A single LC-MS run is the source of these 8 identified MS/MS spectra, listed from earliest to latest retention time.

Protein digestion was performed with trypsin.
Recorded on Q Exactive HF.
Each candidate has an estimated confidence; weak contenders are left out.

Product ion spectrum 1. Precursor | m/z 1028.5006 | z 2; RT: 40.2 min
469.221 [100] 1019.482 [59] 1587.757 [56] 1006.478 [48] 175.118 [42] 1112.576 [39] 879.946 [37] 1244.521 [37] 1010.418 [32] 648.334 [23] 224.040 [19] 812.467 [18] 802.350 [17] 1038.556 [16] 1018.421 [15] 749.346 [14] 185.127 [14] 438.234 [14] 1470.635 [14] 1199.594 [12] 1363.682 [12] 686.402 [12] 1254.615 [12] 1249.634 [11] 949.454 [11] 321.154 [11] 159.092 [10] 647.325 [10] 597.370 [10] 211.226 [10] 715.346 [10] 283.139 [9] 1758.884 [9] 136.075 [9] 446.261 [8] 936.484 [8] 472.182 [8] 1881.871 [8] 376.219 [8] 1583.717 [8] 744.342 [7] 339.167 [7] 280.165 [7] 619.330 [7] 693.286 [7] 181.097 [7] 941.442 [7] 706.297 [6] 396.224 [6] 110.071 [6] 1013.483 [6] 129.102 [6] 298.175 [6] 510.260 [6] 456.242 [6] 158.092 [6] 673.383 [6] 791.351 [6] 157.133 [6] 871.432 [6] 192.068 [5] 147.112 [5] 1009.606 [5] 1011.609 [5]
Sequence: GTPTVISRPESEFADMYR
Certainty: strong, 90%
Fragment annotation:
469.221 [100](y3+) 1019.482 [59](prec-H2O++) 1587.757 [56](b15+) 1006.478 [48](none) 175.118 [42](y1+) 1112.576 [39](none) 879.946 [37](none) 1244.521 [37](y10+) 1010.418 [32](none) 648.334 [23](none) 224.040 [19](none) 812.467 [18](b8+) 802.350 [17](y6+) 1038.556 [16](b10+) 1018.421 [15](y8+) 749.346 [14](none) 185.127 [14](none) 438.234 [14](b5-H2O+) 1470.635 [14](y12-NH3+) 1199.594 [12](none) 1363.682 [12](none) 686.402 [12](none) 1254.615 [12](b12+) 1249.634 [11](none) 949.454 [11](y16++) 321.154 [11](y2-NH3+) 159.092 [10](none) 647.325 [10](none) 597.370 [10](none) 211.226 [10](none) 715.346 [10](none) 283.139 [9](none) 1758.884 [9](none) 136.075 [9](immonium Y) 446.261 [8](b9-H2O++) 936.484 [8](none) 472.182 [8](none) 1881.871 [8](b17+) 376.219 [8](none) 1583.717 [8](y13-NH3+) 744.342 [7](y12++) 339.167 [7](b4-H2O+) 280.165 [7](int PTV-H2O) 619.330 [7](none) 693.286 [7](none) 181.097 [7](none) 941.442 [7](b17++) 706.297 [6](none) 396.224 [6](none) 110.071 [6](none) 1013.483 [6](none) 129.102 [6](none) 298.175 [6](int PTV) 510.260 [6](none) 456.242 [6](b5+) 158.092 [6](y1-NH3+) 673.383 [6](none) 791.351 [6](none) 157.133 [6](none) 871.432 [6](none) 192.068 [5](none) 147.112 [5](none) 1009.606 [5](none) 1011.609 [5](none)

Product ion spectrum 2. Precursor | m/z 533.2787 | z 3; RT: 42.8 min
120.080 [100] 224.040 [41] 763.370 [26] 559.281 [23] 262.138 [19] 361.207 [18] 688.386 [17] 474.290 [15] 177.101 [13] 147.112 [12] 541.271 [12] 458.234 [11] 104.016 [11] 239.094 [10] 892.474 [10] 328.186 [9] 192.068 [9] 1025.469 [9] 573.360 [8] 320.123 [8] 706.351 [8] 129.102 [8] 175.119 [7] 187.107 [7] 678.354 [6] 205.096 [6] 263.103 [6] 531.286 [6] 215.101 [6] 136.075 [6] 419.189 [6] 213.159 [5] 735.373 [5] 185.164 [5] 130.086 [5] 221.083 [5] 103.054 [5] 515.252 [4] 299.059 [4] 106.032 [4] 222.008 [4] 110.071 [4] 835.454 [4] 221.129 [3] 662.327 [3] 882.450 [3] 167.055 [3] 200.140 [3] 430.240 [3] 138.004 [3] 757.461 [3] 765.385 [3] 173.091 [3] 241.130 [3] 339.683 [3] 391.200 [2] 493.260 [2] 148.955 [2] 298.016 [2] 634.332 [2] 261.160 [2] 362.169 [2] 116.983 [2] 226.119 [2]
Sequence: TRAETFGFDVIVDK
Certainty: very strong, 99%
Fragment annotation:
120.080 [100](immonium F) 224.040 [41](none) 763.370 [26](b7+) 559.281 [23](b5+) 262.138 [19](y2+) 361.207 [18](y3+) 688.386 [17](y6+) 474.290 [15](y4+) 177.101 [13](int FG-CO) 147.112 [12](y1+) 541.271 [12](b5-H2O+) 458.234 [11](b4+) 104.016 [11](none) 239.094 [10](none) 892.474 [10](y8+) 328.186 [9](int DVI) 192.068 [9](none) 1025.469 [9](b9+) 573.360 [8](y5+) 320.123 [8](int GFD) 706.351 [8](b6+) 129.102 [8](y1-H2O+) 175.119 [7](none) 187.107 [7](int DV-CO) 678.354 [6](a6+) 205.096 [6](int FG) 263.103 [6](int FD) 531.286 [6](a5+) 215.101 [6](int DV) 136.075 [6](none) 419.189 [6](int GFDV) 213.159 [5](int VI) 735.373 [5](a7+) 185.164 [5](int VI-CO) 130.086 [5](y1-NH3+) 221.083 [5](none) 103.054 [5](none) 515.252 [4](none) 299.059 [4](none) 106.032 [4](none) 222.008 [4](none) 110.071 [4](none) 835.454 [4](y7+) 221.129 [3](none) 662.327 [3](y12-NH3++) 882.450 [3](none) 167.055 [3](none) 200.140 [3](none) 430.240 [3](a4+) 138.004 [3](none) 757.461 [3](none) 765.385 [3](none) 173.091 [3](none) 241.130 [3](b2-NH3+) 339.683 [3](none) 391.200 [2](none) 493.260 [2](none) 148.955 [2](none) 298.016 [2](none) 634.332 [2](none) 261.160 [2](none) 362.169 [2](int FDV) 116.983 [2](none) 226.119 [2](none)

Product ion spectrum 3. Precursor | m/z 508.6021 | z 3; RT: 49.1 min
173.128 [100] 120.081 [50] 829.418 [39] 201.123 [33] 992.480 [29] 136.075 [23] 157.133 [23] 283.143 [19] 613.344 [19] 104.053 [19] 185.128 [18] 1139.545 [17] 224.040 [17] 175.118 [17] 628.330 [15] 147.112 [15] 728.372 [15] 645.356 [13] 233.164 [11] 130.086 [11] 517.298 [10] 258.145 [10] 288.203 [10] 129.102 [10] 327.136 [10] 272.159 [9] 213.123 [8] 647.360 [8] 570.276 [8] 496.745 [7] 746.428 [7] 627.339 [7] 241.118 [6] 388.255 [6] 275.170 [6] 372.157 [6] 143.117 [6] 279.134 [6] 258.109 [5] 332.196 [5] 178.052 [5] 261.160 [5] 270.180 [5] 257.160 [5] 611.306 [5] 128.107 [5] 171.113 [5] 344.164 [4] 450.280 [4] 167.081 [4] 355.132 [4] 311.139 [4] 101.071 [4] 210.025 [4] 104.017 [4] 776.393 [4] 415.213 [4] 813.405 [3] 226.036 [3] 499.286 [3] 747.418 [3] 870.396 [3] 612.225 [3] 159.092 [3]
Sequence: SLALFYTDYFKR
Certainty: very strong, 99%
Fragment annotation:
173.128 [100](a2+) 120.081 [50](immonium F) 829.418 [39](y6+) 201.123 [33](b2+) 992.480 [29](y7+) 136.075 [23](immonium Y) 157.133 [23](int LA-CO) 283.143 [19](int FY-CO) 613.344 [19](y4+) 104.053 [19](none) 185.128 [18](int LA) 1139.545 [17](y8+) 224.040 [17](none) 175.118 [17](y1+) 628.330 [15](none) 147.112 [15](none) 728.372 [15](y5+) 645.356 [13](none) 233.164 [11](int LF-CO) 130.086 [11](none) 517.298 [10](none) 258.145 [10](none) 288.203 [10](none) 129.102 [10](none) 327.136 [10](none) 272.159 [9](b3+) 213.123 [8](none) 647.360 [8](none) 570.276 [8](y8++) 496.745 [7](y7++) 746.428 [7](none) 627.339 [7](none) 241.118 [6](none) 388.255 [6](none) 275.170 [6](none) 372.157 [6](none) 143.117 [6](none) 279.134 [6](none) 258.109 [5](none) 332.196 [5](int ALF) 178.052 [5](none) 261.160 [5](int LF) 270.180 [5](none) 257.160 [5](none) 611.306 [5](none) 128.107 [5](none) 171.113 [5](none) 344.164 [4](none) 450.280 [4](y3+) 167.081 [4](none) 355.132 [4](none) 311.139 [4](int FY) 101.071 [4](none) 210.025 [4](none) 104.017 [4](none) 776.393 [4](none) 415.213 [4](y6++) 813.405 [3](none) 226.036 [3](none) 499.286 [3](none) 747.418 [3](none) 870.396 [3](none) 612.225 [3](none) 159.092 [3](none)

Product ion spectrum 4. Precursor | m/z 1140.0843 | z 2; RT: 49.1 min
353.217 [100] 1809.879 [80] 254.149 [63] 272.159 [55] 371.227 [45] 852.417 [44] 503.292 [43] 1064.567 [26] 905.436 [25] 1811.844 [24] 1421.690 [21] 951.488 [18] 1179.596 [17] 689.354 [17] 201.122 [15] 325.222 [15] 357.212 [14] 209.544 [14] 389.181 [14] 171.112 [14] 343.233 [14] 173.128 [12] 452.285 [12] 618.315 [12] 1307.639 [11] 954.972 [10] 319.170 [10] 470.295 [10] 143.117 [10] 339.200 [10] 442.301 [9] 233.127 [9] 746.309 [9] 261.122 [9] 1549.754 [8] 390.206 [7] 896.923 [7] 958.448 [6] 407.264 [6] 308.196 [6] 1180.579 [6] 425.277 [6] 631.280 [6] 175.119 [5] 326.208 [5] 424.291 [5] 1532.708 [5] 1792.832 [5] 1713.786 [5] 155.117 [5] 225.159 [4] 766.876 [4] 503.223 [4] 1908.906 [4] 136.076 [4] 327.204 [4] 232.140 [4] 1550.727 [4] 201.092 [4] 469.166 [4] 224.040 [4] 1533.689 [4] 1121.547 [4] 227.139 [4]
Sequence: GITVVPYQNQDLVYADLASGR
Certainty: very strong, 99%
Fragment annotation:
353.217 [100](b4-H2O+) 1809.879 [80](y16+) 254.149 [63](b3-H2O+) 272.159 [55](b3+) 371.227 [45](b4+) 852.417 [44](y8+) 503.292 [43](y5+) 1064.567 [26](y10+) 905.436 [25](y16++) 1811.844 [24](none) 1421.690 [21](y13+) 951.488 [18](y9+) 1179.596 [17](y11+) 689.354 [17](y7+) 201.122 [15](int TV) 325.222 [15](none) 357.212 [14](none) 209.544 [14](none) 389.181 [14](int PYQ) 171.112 [14](b2+) 343.233 [14](a4+) 173.128 [12](int TV-CO) 452.285 [12](b5-H2O+) 618.315 [12](y6+) 1307.639 [11](none) 954.972 [10](y17++) 319.170 [10](y3+) 470.295 [10](b5+) 143.117 [10](a2+) 339.200 [10](none) 442.301 [9](a5+) 233.127 [9](int PY-CO) 746.309 [9](int PYQNQD) 261.122 [9](int PY) 1549.754 [8](y14+) 390.206 [7](y4+) 896.923 [7](y16-NH3++) 958.448 [6](none) 407.264 [6](none) 308.196 [6](none) 1180.579 [6](none) 425.277 [6](none) 631.280 [6](int PYQNQ) 175.119 [5](y1+) 326.208 [5](none) 424.291 [5](none) 1532.708 [5](none) 1792.832 [5](y16-NH3+) 1713.786 [5](none) 155.117 [5](none) 225.159 [4](none) 766.876 [4](none) 503.223 [4](int PYQN) 1908.906 [4](none) 136.076 [4](immonium Y) 327.204 [4](none) 232.140 [4](y2+) 1550.727 [4](none) 201.092 [4](none) 469.166 [4](none) 224.040 [4](none) 1533.689 [4](none) 1121.547 [4](none) 227.139 [4](none)

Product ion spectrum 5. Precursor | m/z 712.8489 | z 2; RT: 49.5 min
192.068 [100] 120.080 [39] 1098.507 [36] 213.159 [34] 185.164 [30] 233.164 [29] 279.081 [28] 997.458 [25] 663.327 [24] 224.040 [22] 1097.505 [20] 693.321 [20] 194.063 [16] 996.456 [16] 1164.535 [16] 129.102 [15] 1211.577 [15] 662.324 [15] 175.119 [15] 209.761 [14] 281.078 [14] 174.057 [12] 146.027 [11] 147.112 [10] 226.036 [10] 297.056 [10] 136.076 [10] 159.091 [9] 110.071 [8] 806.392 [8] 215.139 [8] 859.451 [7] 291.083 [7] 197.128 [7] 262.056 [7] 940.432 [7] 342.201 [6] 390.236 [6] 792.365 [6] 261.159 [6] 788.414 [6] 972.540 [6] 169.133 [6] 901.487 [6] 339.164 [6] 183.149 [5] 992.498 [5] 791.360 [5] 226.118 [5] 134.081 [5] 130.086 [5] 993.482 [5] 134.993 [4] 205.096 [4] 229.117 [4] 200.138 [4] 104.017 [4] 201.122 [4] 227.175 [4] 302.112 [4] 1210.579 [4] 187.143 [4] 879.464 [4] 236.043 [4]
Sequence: IFGDWLC[+71.0371]ETAAK
Certainty: strong, 90%
Fragment annotation:
192.068 [100](none) 120.080 [39](immonium F) 1098.507 [36](none) 213.159 [34](none) 185.164 [30](none) 233.164 [29](a2+) 279.081 [28](none) 997.458 [25](none) 663.327 [24](none) 224.040 [22](none) 1097.505 [20](none) 693.321 [20](y6+) 194.063 [16](none) 996.456 [16](none) 1164.535 [16](y10+) 129.102 [15](y1-H2O+) 1211.577 [15](none) 662.324 [15](none) 175.119 [15](none) 209.761 [14](none) 281.078 [14](none) 174.057 [12](none) 146.027 [11](none) 147.112 [10](y1+) 226.036 [10](none) 297.056 [10](none) 136.076 [10](none) 159.091 [9](immonium W) 110.071 [8](none) 806.392 [8](none) 215.139 [8](none) 859.451 [7](none) 291.083 [7](none) 197.128 [7](none) 262.056 [7](none) 940.432 [7](none) 342.201 [6](none) 390.236 [6](y4+) 792.365 [6](none) 261.159 [6](b2+) 788.414 [6](none) 972.540 [6](none) 169.133 [6](none) 901.487 [6](none) 339.164 [6](none) 183.149 [5](none) 992.498 [5](y8+) 791.360 [5](none) 226.118 [5](none) 134.081 [5](none) 130.086 [5](y1-NH3+) 993.482 [5](none) 134.993 [4](none) 205.096 [4](none) 229.117 [4](none) 200.138 [4](y2-H2O+) 104.017 [4](none) 201.122 [4](y2-NH3+) 227.175 [4](none) 302.112 [4](none) 1210.579 [4](none) 187.143 [4](none) 879.464 [4](none) 236.043 [4](none)

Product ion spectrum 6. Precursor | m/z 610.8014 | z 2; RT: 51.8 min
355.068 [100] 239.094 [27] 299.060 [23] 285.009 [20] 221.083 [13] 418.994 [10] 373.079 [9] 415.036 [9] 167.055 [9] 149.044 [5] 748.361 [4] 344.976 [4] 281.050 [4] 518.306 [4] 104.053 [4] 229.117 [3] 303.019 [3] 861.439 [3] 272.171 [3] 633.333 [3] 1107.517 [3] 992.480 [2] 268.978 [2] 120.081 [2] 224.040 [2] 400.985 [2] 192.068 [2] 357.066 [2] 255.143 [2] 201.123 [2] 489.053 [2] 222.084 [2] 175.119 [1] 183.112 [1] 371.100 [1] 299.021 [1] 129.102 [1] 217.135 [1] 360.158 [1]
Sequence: IDMLDDFVPR
Certainty: strong, 90%
Fragment annotation:
355.068 [100](none) 239.094 [27](none) 299.060 [23](none) 285.009 [20](none) 221.083 [13](none) 418.994 [10](none) 373.079 [9](none) 415.036 [9](none) 167.055 [9](none) 149.044 [5](none) 748.361 [4](y6+) 344.976 [4](none) 281.050 [4](none) 518.306 [4](y4+) 104.053 [4](immonium M) 229.117 [3](b2+) 303.019 [3](none) 861.439 [3](y7+) 272.171 [3](y2+) 633.333 [3](y5+) 1107.517 [3](y9+) 992.480 [2](y8+) 268.978 [2](none) 120.081 [2](immonium F) 224.040 [2](none) 400.985 [2](none) 192.068 [2](none) 357.066 [2](none) 255.143 [2](y2-NH3+) 201.123 [2](a2+) 489.053 [2](none) 222.084 [2](none) 175.119 [1](y1+) 183.112 [1](none) 371.100 [1](none) 299.021 [1](none) 129.102 [1](none) 217.135 [1](none) 360.158 [1](b3+)

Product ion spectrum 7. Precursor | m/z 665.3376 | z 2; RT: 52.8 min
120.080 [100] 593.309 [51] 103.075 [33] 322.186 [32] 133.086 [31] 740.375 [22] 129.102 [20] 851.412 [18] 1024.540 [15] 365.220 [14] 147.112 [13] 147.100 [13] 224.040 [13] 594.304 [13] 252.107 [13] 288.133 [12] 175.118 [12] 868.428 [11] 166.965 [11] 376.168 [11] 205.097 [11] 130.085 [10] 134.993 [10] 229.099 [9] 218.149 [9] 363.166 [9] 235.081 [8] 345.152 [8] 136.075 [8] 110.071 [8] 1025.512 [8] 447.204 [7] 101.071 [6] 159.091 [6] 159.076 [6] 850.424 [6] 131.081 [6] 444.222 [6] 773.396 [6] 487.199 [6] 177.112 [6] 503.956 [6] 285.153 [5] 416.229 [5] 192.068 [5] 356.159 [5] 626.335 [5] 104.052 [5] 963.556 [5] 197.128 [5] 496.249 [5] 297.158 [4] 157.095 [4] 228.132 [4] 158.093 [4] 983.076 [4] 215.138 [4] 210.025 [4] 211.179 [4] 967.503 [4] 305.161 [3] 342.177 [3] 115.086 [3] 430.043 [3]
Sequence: GTFGVQFPMFAK
Certainty: very strong, 99%
Fragment annotation:
120.080 [100](immonium F) 593.309 [51](y5+) 103.075 [33](none) 322.186 [32](none) 133.086 [31](none) 740.375 [22](y6+) 129.102 [20](y1-H2O+) 851.412 [18](y7-NH3+) 1024.540 [15](y9+) 365.220 [14](y3+) 147.112 [13](y1+) 147.100 [13](none) 224.040 [13](none) 594.304 [13](none) 252.107 [13](none) 288.133 [12](b3-H2O+) 175.118 [12](none) 868.428 [11](y7+) 166.965 [11](none) 376.168 [11](int FPM) 205.097 [11](int FG) 130.085 [10](y1-NH3+) 134.993 [10](none) 229.099 [9](int PM) 218.149 [9](y2+) 363.166 [9](b4+) 235.081 [8](none) 345.152 [8](b4-H2O+) 136.075 [8](none) 110.071 [8](none) 1025.512 [8](none) 447.204 [7](int PMFA) 101.071 [6](immonium Q) 159.091 [6](none) 159.076 [6](b2+) 850.424 [6](none) 131.081 [6](a2+) 444.222 [6](b5-H2O+) 773.396 [6](none) 487.199 [6](none) 177.112 [6](none) 503.956 [6](none) 285.153 [5](int GVQ) 416.229 [5](none) 192.068 [5](none) 356.159 [5](none) 626.335 [5](none) 104.052 [5](immonium M) 963.556 [5](none) 197.128 [5](none) 496.249 [5](y4+) 297.158 [4](none) 157.095 [4](int GV) 228.132 [4](int VQ) 158.093 [4](none) 983.076 [4](none) 215.138 [4](none) 210.025 [4](none) 211.179 [4](none) 967.503 [4](y8+) 305.161 [3](none) 342.177 [3](none) 115.086 [3](none) 430.043 [3](none)

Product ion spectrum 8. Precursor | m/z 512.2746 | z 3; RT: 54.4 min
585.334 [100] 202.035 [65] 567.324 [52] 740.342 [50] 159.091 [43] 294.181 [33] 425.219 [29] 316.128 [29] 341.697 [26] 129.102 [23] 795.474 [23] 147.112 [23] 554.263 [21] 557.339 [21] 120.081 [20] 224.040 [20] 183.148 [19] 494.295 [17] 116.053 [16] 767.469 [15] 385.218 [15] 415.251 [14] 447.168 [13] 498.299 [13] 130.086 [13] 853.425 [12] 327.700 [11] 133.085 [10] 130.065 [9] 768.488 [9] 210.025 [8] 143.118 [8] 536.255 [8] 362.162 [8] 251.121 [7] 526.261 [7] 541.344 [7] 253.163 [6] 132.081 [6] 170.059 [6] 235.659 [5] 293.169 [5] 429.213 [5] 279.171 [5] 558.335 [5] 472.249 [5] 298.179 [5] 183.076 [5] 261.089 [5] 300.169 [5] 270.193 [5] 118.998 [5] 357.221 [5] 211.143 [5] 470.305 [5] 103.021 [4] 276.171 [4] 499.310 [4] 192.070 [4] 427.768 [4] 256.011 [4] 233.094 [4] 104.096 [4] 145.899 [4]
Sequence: LRDLSPLWEMFK
Certainty: very strong, 99%
Fragment annotation:
585.334 [100](b5+) 202.035 [65](none) 567.324 [52](b5-H2O+) 740.342 [50](y5+) 159.091 [43](immonium W) 294.181 [33](y2+) 425.219 [29](y3+) 316.128 [29](int WE) 341.697 [26](b6++) 129.102 [23](y1-H2O+) 795.474 [23](b7+) 147.112 [23](y1+) 554.263 [21](y4+) 557.339 [21](a5+) 120.081 [20](immonium F) 224.040 [20](none) 183.148 [19](int PL-CO) 494.295 [17](none) 116.053 [16](none) 767.469 [15](none) 385.218 [15](b3+) 415.251 [14](none) 447.168 [13](int WEM) 498.299 [13](b4+) 130.086 [13](y1-NH3+) 853.425 [12](y6+) 327.700 [11](none) 133.085 [10](none) 130.065 [9](none) 768.488 [9](none) 210.025 [8](none) 143.118 [8](none) 536.255 [8](y4-H2O+) 362.162 [8](y5-NH3++) 251.121 [7](none) 526.261 [7](int PLWE) 541.344 [7](none) 253.163 [6](b2-NH3+) 132.081 [6](none) 170.059 [6](none) 235.659 [5](none) 293.169 [5](b5++) 429.213 [5](int LWE) 279.171 [5](none) 558.335 [5](none) 472.249 [5](int RDLS) 298.179 [5](none) 183.076 [5](none) 261.089 [5](int EM) 300.169 [5](int LW) 270.193 [5](b2+) 118.998 [5](none) 357.221 [5](a3+) 211.143 [5](int PL) 470.305 [5](a4+) 103.021 [4](none) 276.171 [4](y2-H2O+) 499.310 [4](none) 192.070 [4](none) 427.768 [4](none) 256.011 [4](none) 233.094 [4](int EM-CO) 104.096 [4](none) 145.899 [4](none)